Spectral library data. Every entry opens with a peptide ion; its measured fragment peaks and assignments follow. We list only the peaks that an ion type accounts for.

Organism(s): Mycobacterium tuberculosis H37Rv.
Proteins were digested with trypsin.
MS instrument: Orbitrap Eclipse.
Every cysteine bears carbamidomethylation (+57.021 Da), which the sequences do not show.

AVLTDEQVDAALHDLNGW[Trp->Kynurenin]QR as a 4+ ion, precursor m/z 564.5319
pic 110.0712 intensité 23 = immonium H / pic 143.1179 intensité 64 = a2+ / pic 171.1126 intensité 42 = b2+ / pic 175.1190 intensité 81 = y1+ / pic 258.1113 intensité 21 = internal DAA / pic 303.1772 intensité 17 = y2+ / pic 366.1784 intensité 13 = internal LHD / pic 385.2520 intensité 13 = b4+ /
pic 493.2499 intensité 17 = y3+ / pic 500.2802 intensité 16 = b5+ / pic 515.2502 intensité 48 = y8++ / pic 550.2697 intensité 20 = y4+ / pic 571.7916 intensité 26 = y9++ / pic 598.7921 intensité 15 = y10-NH3++ / pic 607.3131 intensité 17 = y10++ / pic 642.8282 intensité 37 = y11++ /
pic 664.3165 intensité 29 = y5+ / pic 691.8367 intensité 18 = y12-NH3++ / pic 700.3422 intensité 100 = y12++ / pic 749.8782 intensité 43 = y13++ / pic 757.3763 intensité 17 = b7+ / pic 777.4050 intensité 26 = y6+ / pic 805.3911 intensité 20 = y14-NH3++ / pic 892.4281 intensité 54 = y7+ /
pic 1029.4917 intensité 43 = y8+
Est. probability: 90%

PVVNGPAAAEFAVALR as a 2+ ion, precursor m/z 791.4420
pic 120.0805 intensité 16 = immonium F / pic 169.1335 intensité 77 = a2+ / pic 171.1124 intensité 5 = internal AV / pic 175.1187 intensité 32 = y1+ / pic 197.1283 intensité 83 = b2+ / pic 226.1194 intensité 10 = internal GPA / pic 271.1405 intensité 6 = internal VNG / pic 288.2039 intensité 14 = y2+ /
pic 296.1971 intensité 28 = b3+ / pic 311.1718 intensité 9 = internal PAAA / pic 359.2404 intensité 11 = y3+ / pic 368.1933 intensité 9 = internal VNGP / pic 393.2153 intensité 7 = b4-NH3+ / pic 410.2402 intensité 19 = b4+ / pic 450.2365 intensité 6 = b5-NH3+ / pic 458.3117 intensité 7 = y4+ /
pic 467.2599 intensité 11 = b5+ / pic 529.3506 intensité 10 = y5+ / pic 558.3169 intensité 18 = y11++ / pic 586.8309 intensité 6 = y12++ / pic 617.3394 intensité 6 = b7-H2O+ / pic 618.3219 intensité 8 = b7-NH3+ / pic 676.4163 intensité 16 = y6+ / pic 689.3564 intensité 7 = b8-NH3+ /
pic 782.4299 intensité 22 = precursor-H2O++ / pic 782.9322 intensité 34 = precursor-NH3++ / pic 805.4553 intensité 21 = y7+ / pic 876.4927 intensité 58 = y8+ / pic 947.5319 intensité 33 = y9+ / pic 1018.5670 intensité 17 = y10+ / pic 1115.6207 intensité 97 = y11+ / pic 1172.6432 intensité 100 = y12+ /
pic 1269.6472 intensité 9 = y13-NH3+ / pic 1286.6833 intensité 91 = y13+ / pic 1368.7263 intensité 12 = y14-NH3+ / pic 1385.7479 intensité 44 = y14+
Est. probability: 99%

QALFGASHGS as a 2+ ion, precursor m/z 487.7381
pic 110.0711 intensité 55 = immonium H / pic 120.0808 intensité 89 = immonium F / pic 157.1340 intensité 13 = internal AL-CO / pic 159.0757 intensité 9 = internal AS / pic 172.1078 intensité 32 = a2+ / pic 182.0926 intensité 43 = b2-H2O+ / pic 183.0764 intensité 12 = b2-NH3+ / pic 185.1288 intensité 7 = internal AL /
pic 195.0870 intensité 12 = internal HG / pic 200.1027 intensité 25 = b2+ / pic 225.0977 intensité 19 = internal SH / pic 282.1208 intensité 15 = y3-H2O+ / pic 295.1768 intensité 15 = b3-H2O+ / pic 296.1617 intensité 17 = b3-NH3+ / pic 300.1311 intensité 55 = y3+ / pic 313.1870 intensité 22 = b3+ /
pic 353.1566 intensité 17 = internal GASH / pic 369.1506 intensité 7 = y4-H2O+ / pic 387.1635 intensité 31 = y4+ / pic 397.7025 intensité 9 = b8-H2O++ / pic 458.1986 intensité 13 = y5+ / pic 478.7338 intensité 30 = precursor-H2O++ / pic 497.2122 intensité 14 = y6-H2O+ / pic 499.2677 intensité 10 = b5-H2O+ /
pic 515.2227 intensité 100 = y6+ / pic 570.3053 intensité 12 = b6-H2O+ / pic 644.2873 intensité 9 = y7-H2O+ / pic 657.3389 intensité 24 = b7-H2O+ / pic 662.2910 intensité 58 = y7+ / pic 775.3809 intensité 31 = y8+
Est. probability: 99%

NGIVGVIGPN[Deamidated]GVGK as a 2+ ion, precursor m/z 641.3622
pic 129.1019 intensité 15 = y1-H2O+ / pic 144.0767 intensité 16 = a2+ / pic 147.1132 intensité 10 = y1+ / pic 172.0715 intensité 48 = b2+ / pic 204.1337 intensité 10 = y2+ / pic 257.1620 intensité 9 = a3+ / pic 285.1565 intensité 93 = b3+ / pic 360.2254 intensité 20 = y4+ /
pic 424.2198 intensité 10 = b5-NH3+ / pic 475.2493 intensité 9 = y5+ / pic 540.3048 intensité 9 = b6+ / pic 572.3092 intensité 30 = y6+ / pic 629.3361 intensité 59 = y7+ / pic 742.4221 intensité 51 = y8+ / pic 789.4592 intensité 100 = b9-H2O+ / pic 841.4766 intensité 16 = y9+ /
pic 898.5116 intensité 72 = y10+ / pic 997.5782 intensité 63 = y11+
Est. probability: 98%

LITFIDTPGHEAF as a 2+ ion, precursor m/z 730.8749
pic 110.0716 intensité 8 = immonium H / pic 120.0808 intensité 25 = immonium F / pic 199.1807 intensité 100 = a2+ / pic 227.1759 intensité 51 = b2+ / pic 292.1409 intensité 10 = internal PGH / pic 310.2137 intensité 30 = b3-H2O+ / pic 328.2238 intensité 30 = b3+ / pic 344.1978 intensité 7 = internal ITF-H2O /
pic 362.2052 intensité 46 = internal ITF / pic 421.1848 intensité 21 = internal PGHE / pic 427.2201 intensité 8 = internal IDTP / pic 447.2984 intensité 7 = a4+ / pic 457.2819 intensité 14 = b4-H2O+ / pic 475.2934 intensité 12 = b4+ / pic 492.2214 intensité 23 = internal PGHEA / pic 503.2264 intensité 18 = y4+ /
pic 639.2870 intensité 8 = y6-H2O+ / pic 657.3009 intensité 93 = y6+ / pic 758.3529 intensité 38 = y7+ / pic 855.3657 intensité 16 = y8-H2O+ / pic 873.3755 intensité 36 = y8+ / pic 968.4490 intensité 15 = y9-H2O+ / pic 986.4597 intensité 42 = y9+ / pic 1133.5283 intensité 21 = y10+ /
pic 1216.5594 intensité 10 = y11-H2O+ / pic 1234.5702 intensité 41 = y11+
Est. probability: 99%

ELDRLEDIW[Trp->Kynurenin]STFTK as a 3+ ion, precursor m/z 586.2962
pic 120.0805 intensité 15 = immonium F / pic 129.1015 intensité 9 = y1-H2O+ / pic 130.0858 intensité 5 = y1-NH3+ / pic 147.1122 intensité 5 = y1+ / pic 215.1389 intensité 12 = a2+ / pic 243.1327 intensité 5 = b2+ / pic 248.1605 intensité 17 = y2+ / pic 249.1234 intensité 6 = b4-NH3++ /
pic 340.1507 intensité 3 = b3-H2O+ / pic 395.2303 intensité 12 = y3+ / pic 437.2019 intensité 3 = internal STFT / pic 496.2610 intensité 24 = b4-H2O+ / pic 514.2582 intensité 6 = b4+ / pic 565.2966 intensité 4 = y5-H2O+ / pic 583.3092 intensité 62 = y5+ / pic 609.3370 intensité 24 = b5-H2O+ /
pic 610.3303 intensité 6 = b5-NH3+ / pic 700.3677 intensité 4 = y11++ / pic 738.3740 intensité 16 = b6-H2O+ / pic 755.3863 intensité 7 = y6-H2O+ / pic 756.3674 intensité 20 = y6-NH3+ / pic 757.8810 intensité 10 = y12++ / pic 758.3802 intensité 11 = y12++ M+1 / pic 773.3828 intensité 41 = y6+ /
pic 853.4057 intensité 100 = b7-H2O+ / pic 871.4159 intensité 58 = b7+ / pic 886.4748 intensité 4 = y7+ / pic 966.4896 intensité 9 = b8-H2O+ / pic 1001.5133 intensité 11 = y8+
Est. probability: 90%